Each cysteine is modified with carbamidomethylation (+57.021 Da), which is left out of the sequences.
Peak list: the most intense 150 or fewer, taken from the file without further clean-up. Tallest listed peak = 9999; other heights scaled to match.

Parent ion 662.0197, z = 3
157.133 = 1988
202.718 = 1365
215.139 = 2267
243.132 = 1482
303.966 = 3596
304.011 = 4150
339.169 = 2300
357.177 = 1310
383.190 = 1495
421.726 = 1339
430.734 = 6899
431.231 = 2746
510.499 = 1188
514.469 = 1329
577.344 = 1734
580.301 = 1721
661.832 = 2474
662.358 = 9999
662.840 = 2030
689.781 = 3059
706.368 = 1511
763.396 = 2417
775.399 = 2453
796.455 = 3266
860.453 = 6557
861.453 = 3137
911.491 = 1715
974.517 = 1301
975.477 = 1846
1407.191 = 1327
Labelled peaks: y(5) = 577.344 | y(6) +E = 706.368 | y(7) +G = 763.396 | y(8) +P = 860.453 | y(8)^2 = 430.734 | b(2) +EL = 243.132 | b(3) +N = 357.177 | b(8) = 911.491 | y(8)-64 = 796.455 | y(8)-18^2 = 421.726 | b(3)-18 = 339.169 | a(2) = 215.139 | int. GIM(ox)L = 431.231 | y(8) isotope = 861.453
Candidate peptides:
* ELNLAQLEVNPGEGIM(ox)LK | 90%
Modifications: oxidation on M16
Monoisotopic mass: 1983.0347 Da
Share of listed intensity explained: 48%
Backbone bonds with an ion: 7 of 17
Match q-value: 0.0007
Protein's organism: Danio rerio
Measured neutral mass: 1983.037 Da
Order not shown by the fragments: E1-L2, L4-E8, V9-N10, G14-K18

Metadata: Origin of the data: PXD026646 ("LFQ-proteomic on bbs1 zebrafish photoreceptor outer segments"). Organism(s): Danio rerio. Study of the role of Bbs1/BBSome in zebrafish photoreceptor outer segment protein composition. Outer segments were mechanically isolated and sucrose-gradient enriched from adult (5 month) zygotic bbs1 mutants and wild-type sibling controls (4 pooled samples each) and analysed by label-free quantitative proteomics. Recorded for this sample: material: photoreceptor outer segments (retina); genotype: wild type sibling; time: adult, 5 months; extract: sucrose gradient enriched outer segments. Digested with trypsin. Spectra from Q Exactive HF, fragmentation method HCD.